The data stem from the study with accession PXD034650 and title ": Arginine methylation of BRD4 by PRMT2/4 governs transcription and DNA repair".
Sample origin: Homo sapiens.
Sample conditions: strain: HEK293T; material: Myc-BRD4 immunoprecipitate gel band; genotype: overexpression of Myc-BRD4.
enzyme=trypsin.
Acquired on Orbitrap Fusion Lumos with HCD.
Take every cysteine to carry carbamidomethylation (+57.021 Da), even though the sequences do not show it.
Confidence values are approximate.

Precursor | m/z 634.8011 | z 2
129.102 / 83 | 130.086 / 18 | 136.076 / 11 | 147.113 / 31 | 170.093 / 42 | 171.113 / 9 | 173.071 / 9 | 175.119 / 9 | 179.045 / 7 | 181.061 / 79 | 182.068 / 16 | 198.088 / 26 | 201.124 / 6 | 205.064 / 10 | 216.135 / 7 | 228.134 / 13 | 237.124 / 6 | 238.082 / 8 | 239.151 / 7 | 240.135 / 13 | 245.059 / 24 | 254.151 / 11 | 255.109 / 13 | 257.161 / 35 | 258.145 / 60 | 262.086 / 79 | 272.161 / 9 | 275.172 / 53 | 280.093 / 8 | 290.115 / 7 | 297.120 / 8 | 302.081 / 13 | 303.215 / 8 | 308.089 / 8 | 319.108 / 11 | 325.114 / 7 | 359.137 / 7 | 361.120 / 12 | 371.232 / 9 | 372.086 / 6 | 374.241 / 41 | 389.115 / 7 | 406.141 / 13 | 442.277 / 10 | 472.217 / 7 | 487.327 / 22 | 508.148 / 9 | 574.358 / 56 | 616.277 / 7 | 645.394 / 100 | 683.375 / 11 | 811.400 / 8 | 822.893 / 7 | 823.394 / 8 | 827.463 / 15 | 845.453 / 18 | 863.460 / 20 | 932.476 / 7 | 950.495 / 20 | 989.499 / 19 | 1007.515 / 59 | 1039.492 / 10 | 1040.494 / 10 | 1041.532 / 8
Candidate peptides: {"NM[Oxidation]GSW[Dioxidation]ASLVQK": "fairly high, 90%"}
Mods: oxidation on M2 and dioxidation on W5
Theoretical neutral mass: 1267.5867 Da
Precursor mass error: +0.8 ppm
Matched intensity: 69%
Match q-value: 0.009
Species: Homo sapiens
Observed mass: 1267.588 Da
Assignments: y6 645.394, y1-H2O 129.102, b2 262.086, y2-NH3 258.145, y9 1007.515, y5 574.358, y2 275.172, y3 374.241, y2-H2O 257.161, y1 147.113, b2-CH4SO 198.088, b2-NH3 245.059, y4 487.327, y7 863.460, y8 950.495, y9-H2O 989.499, y1-NH3 130.086, y7-H2O 845.453, b3-CH4SO 255.109, b4 406.141, b3-NH3 302.081, internal VQ 228.134, b3 319.108, internal ASL-H2O 254.151, internal M[Oxidation]G 205.064, internal ASLV 371.232, internal ASL 272.161, b4-NH3 389.115, internal W[Dioxidation]A 290.115, internal SL 201.124